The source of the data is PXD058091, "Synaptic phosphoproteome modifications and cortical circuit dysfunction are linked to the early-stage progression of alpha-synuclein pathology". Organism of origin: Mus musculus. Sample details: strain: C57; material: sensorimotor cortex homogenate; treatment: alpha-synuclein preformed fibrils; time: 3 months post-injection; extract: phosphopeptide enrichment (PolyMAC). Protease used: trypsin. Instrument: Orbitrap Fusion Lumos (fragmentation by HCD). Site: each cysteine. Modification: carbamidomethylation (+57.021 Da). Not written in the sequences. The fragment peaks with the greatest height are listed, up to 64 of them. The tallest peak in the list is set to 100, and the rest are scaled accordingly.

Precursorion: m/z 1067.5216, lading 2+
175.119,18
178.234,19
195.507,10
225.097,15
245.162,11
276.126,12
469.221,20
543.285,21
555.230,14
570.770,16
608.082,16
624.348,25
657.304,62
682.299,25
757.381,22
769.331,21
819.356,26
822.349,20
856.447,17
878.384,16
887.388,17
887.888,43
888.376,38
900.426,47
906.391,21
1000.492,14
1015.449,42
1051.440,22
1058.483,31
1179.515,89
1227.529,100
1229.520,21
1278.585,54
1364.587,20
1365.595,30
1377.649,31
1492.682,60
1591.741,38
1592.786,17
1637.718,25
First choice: KDGNKVDVVGATQGQAGSCSR
Certainty: 90%
Alternative assignments: none found
Modified residues: only the fixed ones | Chemical formula: C84H144N30O33S | Calculated monoisotopic mass: 2133.0233 Da | Error: +2.5 ppm | Explained intensity: 36% | Backbone bonds with an ion: 8 of 20
Interpreted peaks: 175.119 -> y1, 543.285 -> b5, 624.348 -> b6-H2O, 757.381 -> b7, 822.349 -> y8, 856.447 -> b8, 1051.440 -> y10, 1179.515 -> y12, 1278.585 -> y13, 1377.649 -> y14, 1492.682 -> y15, 1591.741 -> y16